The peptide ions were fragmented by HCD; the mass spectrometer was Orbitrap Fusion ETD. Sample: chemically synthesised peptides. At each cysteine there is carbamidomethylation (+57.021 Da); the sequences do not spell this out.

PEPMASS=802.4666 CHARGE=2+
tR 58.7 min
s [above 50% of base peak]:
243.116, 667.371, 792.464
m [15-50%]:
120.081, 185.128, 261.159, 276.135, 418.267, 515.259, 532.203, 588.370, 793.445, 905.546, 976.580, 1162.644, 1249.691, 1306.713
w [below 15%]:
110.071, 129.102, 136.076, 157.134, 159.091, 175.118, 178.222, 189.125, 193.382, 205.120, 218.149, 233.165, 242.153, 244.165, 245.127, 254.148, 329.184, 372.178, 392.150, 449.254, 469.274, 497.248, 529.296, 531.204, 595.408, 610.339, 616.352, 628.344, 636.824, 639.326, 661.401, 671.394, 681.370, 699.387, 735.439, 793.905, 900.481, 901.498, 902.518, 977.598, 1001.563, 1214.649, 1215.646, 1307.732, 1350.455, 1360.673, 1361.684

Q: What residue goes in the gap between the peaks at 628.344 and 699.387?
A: That is a gap of 71.043, so it matches alanine (A) (residue mass 71.037).

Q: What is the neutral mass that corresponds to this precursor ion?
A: 1602.919 Da, calculated as (m/z − 1.00728) × 2.

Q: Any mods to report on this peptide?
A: No.

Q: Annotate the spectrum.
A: 792.464 is y8; 976.580 is y10; 905.546 is y9; 185.128 is b2; 1306.713 is y13; 120.081 is immonium F; 418.267 is y4; 588.370 is y6; 1249.691 is y12; 1307.732 is y13 isotope; 157.134 is a2; 159.091 is immonium W; 699.387 is b7; 977.598 is y10 isotope; 735.439 is y7; 129.102 is y1-H2O; 610.339 is b6-H2O; 681.370 is b7-H2O; 242.153 is internal-ALG; 329.184 is internal-ALGS; 628.344 is b6; 218.149 is y2; 671.394 is a7

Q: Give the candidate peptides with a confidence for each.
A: LALGSWAIGFGISLAK - 99%

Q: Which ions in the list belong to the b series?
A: b2, b6 and b7.

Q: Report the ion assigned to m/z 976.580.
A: The ion y10 accounts for m/z 976.580: the last 10 residues (AIGFGISLAK), charge 1+.